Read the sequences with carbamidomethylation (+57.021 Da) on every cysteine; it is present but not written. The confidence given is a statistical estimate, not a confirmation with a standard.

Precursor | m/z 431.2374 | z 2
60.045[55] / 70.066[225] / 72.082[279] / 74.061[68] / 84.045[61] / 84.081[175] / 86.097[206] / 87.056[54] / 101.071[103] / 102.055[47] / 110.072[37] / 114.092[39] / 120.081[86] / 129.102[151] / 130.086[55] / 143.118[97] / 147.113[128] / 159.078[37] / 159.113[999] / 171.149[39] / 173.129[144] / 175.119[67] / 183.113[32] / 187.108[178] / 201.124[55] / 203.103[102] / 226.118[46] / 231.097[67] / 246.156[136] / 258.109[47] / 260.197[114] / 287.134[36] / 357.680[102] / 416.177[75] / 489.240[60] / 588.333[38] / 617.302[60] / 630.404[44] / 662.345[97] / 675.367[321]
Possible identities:
1) SVSAQELK | near certain, 99%
Calculated mass: 860.4603 Da
Mass error: -0.1 ppm
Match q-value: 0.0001
Source protein: Chaperone protein DnaJ (dnaJ, Q1DEA7)
Taxon: Myxococcus xanthus
Precursor neutral mass: 860.460 Da
Peaks accounted for: 60.045 [a1], 72.082 [imm V], 84.045 [imm E-H2O], 84.081 [imm K-NH3], 86.097 [imm L/I], 101.071 [imm Q], 102.055 [imm E], 129.102 [y1-H2O], 130.086 [y1-NH3], 147.113 [y1], 159.078 [int SA], 159.113 [a2], 187.108 [b2], 258.109 [int QE], 260.197 [y2], 287.134 [int SAQ], 416.177 [int SAQE], 588.333 [y5], 675.367 [y6]

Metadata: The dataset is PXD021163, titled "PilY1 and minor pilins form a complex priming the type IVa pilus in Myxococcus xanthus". The sample analysed here came from Myxococcus xanthus DK 1622. The sample: strain: DK1622 derivative. Digested with trypsin. What were the spectra measured on? Q Exactive.